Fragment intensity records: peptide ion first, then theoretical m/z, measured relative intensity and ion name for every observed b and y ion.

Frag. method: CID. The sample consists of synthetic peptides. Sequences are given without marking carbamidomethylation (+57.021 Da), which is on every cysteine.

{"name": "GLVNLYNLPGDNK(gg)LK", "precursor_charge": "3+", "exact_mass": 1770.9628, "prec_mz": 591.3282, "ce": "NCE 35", "mz_array": [171.113, 260.197, 270.181, 308.692, 384.224, 443.243, 497.308, 499.785, 502.335, 556.807, 616.378, 638.338, 660.372, 694.880, 731.405, 751.902, 774.414, 788.426, 801.436, 813.436, 857.978, 885.479, 887.499, 998.563], "intensity_array": [10, 20, 70, 10, 30, 300, 170, 70, 30, 120, 30, 789, 30, 150, 20, 619, 40, 30, 999, 60, 10, 150, 40, 10], "annotation": ["b2", "y2", "b3", "y4^2+", "b4", "y7^2+", "b5", "y8^2+", "y3", "y9^2+", "y4", "y10^2+", "b6", "y11^2+", "y5", "y12^2+", "b7", "y6", "y13^2+", "b14^2+", "y14^2+", "y7", "b8", "y8"]}

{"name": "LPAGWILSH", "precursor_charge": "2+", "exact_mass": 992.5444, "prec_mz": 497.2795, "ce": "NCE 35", "mz_array": [156.077, 211.144, 243.109, 282.181, 339.203, 356.193, 356.692, 440.737, 469.277, 525.282, 638.366, 655.356, 712.378, 751.450, 783.415, 838.482, 880.468], "intensity_array": [30, 50, 50, 20, 20, 40, 10, 999, 180, 40, 40, 40, 110, 30, 190, 20, 60], "annotation": ["y1", "b2", "y2", "b3", "b4", "y3", "y6^2+", "y8^2+", "y4", "b5", "b6", "y5", "y6", "b7", "y7", "b8", "y8"]}

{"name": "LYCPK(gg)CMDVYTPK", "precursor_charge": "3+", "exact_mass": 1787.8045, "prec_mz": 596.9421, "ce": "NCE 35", "mz_array": [244.166, 277.155, 345.213, 361.690, 388.692, 437.185, 468.707, 507.225, 508.277, 534.238, 607.345, 628.294, 641.275, 676.820, 722.372, 756.836, 773.330, 776.376, 838.367, 853.412, 1013.443], "intensity_array": [20, 80, 20, 10, 20, 170, 30, 40, 60, 20, 40, 30, 20, 639, 90, 999, 20, 20, 80, 50, 20], "annotation": ["y2", "b2", "y3", "y6^2+", "b5^2+", "b3", "b6^2+", "y8^2+", "y4", "b4", "y5", "y9^2+", "b9^2+", "y10^2+", "y6", "y11^2+", "b11^2+", "b5", "y12^2+", "y7", "y8"]}

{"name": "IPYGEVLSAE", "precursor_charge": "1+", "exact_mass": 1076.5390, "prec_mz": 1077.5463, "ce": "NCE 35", "mz_array": [374.207, 419.214, 431.229, 518.282, 560.271, 659.340, 704.346, 772.424, 859.456, 867.409, 930.493, 964.462], "intensity_array": [20, 30, 20, 70, 160, 999, 80, 529, 150, 100, 789, 160], "annotation": ["b3", "y4", "b4", "y5", "b5", "b6", "y7", "b7", "b8", "y8", "b9", "y9"]}

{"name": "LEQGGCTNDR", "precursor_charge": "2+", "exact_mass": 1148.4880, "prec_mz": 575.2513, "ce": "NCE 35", "mz_array": [175.119, 243.134, 290.146, 361.648, 371.193, 390.159, 404.189, 428.214, 454.188, 485.235, 505.237, 518.709, 645.266, 665.267, 722.289, 746.314, 779.310, 860.357, 907.369, 975.384, 1036.411], "intensity_array": [30, 320, 80, 20, 160, 20, 110, 110, 999, 70, 250, 170, 40, 110, 220, 40, 769, 30, 609, 70, 10], "annotation": ["y1", "b2", "y2", "y6^2+", "b3", "y7^2+", "y3", "b4", "y8^2+", "b5", "y4", "y9^2+", "b6", "y5", "y6", "b7", "y7", "b8", "y8", "b9", "y9"]}

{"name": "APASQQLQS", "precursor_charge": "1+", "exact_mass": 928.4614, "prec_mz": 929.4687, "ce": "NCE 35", "mz_array": [455.225, 475.251, 583.283, 603.310, 690.342, 696.367, 761.379, 824.426, 858.432], "intensity_array": [80, 50, 240, 30, 70, 579, 40, 999, 70], "annotation": ["b5", "y4", "b6", "y5", "y6", "b7", "y7", "b8", "y8"]}

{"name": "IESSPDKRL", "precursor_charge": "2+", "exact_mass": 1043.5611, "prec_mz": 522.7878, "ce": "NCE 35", "mz_array": [243.134, 288.203, 314.692, 330.166, 358.208, 401.725, 416.298, 417.198, 457.241, 466.246, 514.251, 531.325, 628.378, 629.278, 715.410, 802.442, 931.484], "intensity_array": [230, 60, 150, 70, 20, 539, 809, 230, 310, 999, 599, 90, 310, 290, 120, 589, 40], "annotation": ["b2", "y2", "y5^2+", "b3", "y6^2+", "y7^2+", "y3", "b4", "b8^2+", "y8^2+", "b5", "y4", "y5", "b6", "y6", "y7", "y8"]}

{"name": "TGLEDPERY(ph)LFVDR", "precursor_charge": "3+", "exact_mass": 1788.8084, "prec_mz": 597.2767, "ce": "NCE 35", "mz_array": [175.119, 268.645, 272.160, 290.146, 325.187, 389.214, 401.203, 449.717, 516.230, 524.752, 536.283, 571.232, 589.274, 613.283, 627.774, 637.800, 649.367, 695.314, 701.308, 742.325, 750.842, 759.835, 808.356, 816.377, 844.888, 892.396, 1048.498, 1141.456, 1254.540], "intensity_array": [30, 20, 90, 40, 10, 220, 80, 30, 190, 50, 759, 480, 160, 380, 360, 999, 40, 430, 100, 20, 569, 380, 60, 659, 320, 20, 10, 40, 30], "annotation": ["y1", "y4^2+", "b3", "y2", "y5^2+", "y3", "b4", "b8^2+", "b5", "y7^2+", "y4", "b9^2+", "y8^2+", "b6", "b10^2+", "y9^2+", "y5", "y10^2+", "b11^2+", "b7", "b12^2+", "y11^2+", "b13^2+", "y12^2+", "y13^2+", "y6", "y7", "b9", "b10"]}

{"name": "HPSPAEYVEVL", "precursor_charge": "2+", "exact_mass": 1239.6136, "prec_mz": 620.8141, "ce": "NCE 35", "mz_array": [231.170, 360.213, 391.677, 441.211, 459.281, 490.241, 505.733, 555.267, 782.347, 881.415, 1010.458, 1109.526], "intensity_array": [30, 20, 20, 40, 10, 50, 260, 999, 30, 60, 190, 20], "annotation": ["y2", "y3", "b7^2+", "b8^2+", "y4", "b5", "b9^2+", "b10^2+", "b7", "b8", "b9", "b10"]}

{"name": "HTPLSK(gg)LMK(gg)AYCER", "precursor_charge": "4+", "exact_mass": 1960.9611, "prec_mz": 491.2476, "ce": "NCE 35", "mz_array": [175.119, 232.600, 239.114, 260.145, 268.645, 297.840, 304.162, 314.131, 336.167, 341.520, 349.650, 357.829, 389.714, 395.523, 422.233, 446.256, 449.251, 464.192, 470.719, 476.236, 500.266, 505.247, 511.776, 536.283, 542.941, 553.610, 575.292, 592.781, 596.624, 608.975, 627.255, 632.845, 668.364, 698.293, 713.850, 749.895, 757.366, 778.421, 891.505, 940.431], "intensity_array": [40, 40, 180, 50, 40, 10, 110, 240, 10, 20, 70, 30, 70, 30, 50, 220, 430, 659, 370, 180, 40, 130, 120, 999, 20, 90, 170, 819, 20, 80, 529, 90, 110, 340, 190, 20, 230, 20, 10, 10], "annotation": ["y1", "y3^2+", "b2", "b6^3+", "b5^2+", "b7^3+", "y2", "y4^2+", "b3", "b8^3+", "y5^2+", "y7^3+", "b6^2+", "y8^3+", "b9^3+", "b7^2+", "b4", "y3", "y6^2+", "y9^3+", "b11^3+", "y10^3+", "b8^2+", "b5", "y11^3+", "b12^3+", "y12^3+", "y8^2+", "b13^3+", "y13^3+", "y4", "b9^2+", "b10^2+", "y5", "y9^2+", "b11^2+", "y10^2+", "b6", "b7", "y6"]}

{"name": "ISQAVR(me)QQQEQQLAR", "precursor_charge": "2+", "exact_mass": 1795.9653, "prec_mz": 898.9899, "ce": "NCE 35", "mz_array": [329.182, 359.240, 400.219, 463.264, 487.299, 499.287, 527.294, 564.791, 591.815, 615.357, 649.850, 655.844, 669.404, 699.384, 719.873, 734.903, 744.400, 776.416, 797.463, 798.932, 811.934, 842.448, 872.458, 925.521, 1000.517, 1053.580, 1128.576, 1182.623, 1298.692, 1310.681, 1438.740, 1551.824, 1622.861], "intensity_array": [50, 90, 70, 20, 100, 140, 80, 40, 50, 719, 30, 150, 200, 100, 180, 120, 170, 100, 340, 120, 50, 70, 370, 210, 290, 240, 729, 999, 30, 230, 190, 140, 420], "annotation": ["b3", "y3", "b4", "b8^2+", "y4", "b5", "b9^2+", "y9^2+", "b10^2+", "y5", "y10^2+", "b11^2+", "b6", "y11^2+", "b12^2+", "y12^2+", "y6", "b13^2+", "b7", "y13^2+", "b14^2+", "y14^2+", "y7", "b8", "y8", "b9", "y9", "b10", "y10", "b11", "b12", "b13", "b14"]}

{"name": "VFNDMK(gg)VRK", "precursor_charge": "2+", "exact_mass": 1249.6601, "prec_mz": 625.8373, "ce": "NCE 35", "mz_array": [247.144, 303.214, 361.187, 388.234, 402.282, 445.747, 474.734, 476.214, 502.769, 552.785, 576.303, 607.254, 644.420, 775.461, 849.392, 890.488, 948.461, 1004.531, 1104.562, 1151.599], "intensity_array": [170, 150, 70, 170, 200, 100, 30, 290, 989, 120, 999, 240, 290, 779, 80, 280, 80, 460, 150, 30], "annotation": ["b2", "y2", "b3", "y5^2+", "y3", "y6^2+", "b7^2+", "b4", "y7^2+", "b8^2+", "y8^2+", "b5", "y4", "y5", "b6", "y6", "b7", "y7", "b8", "y8"]}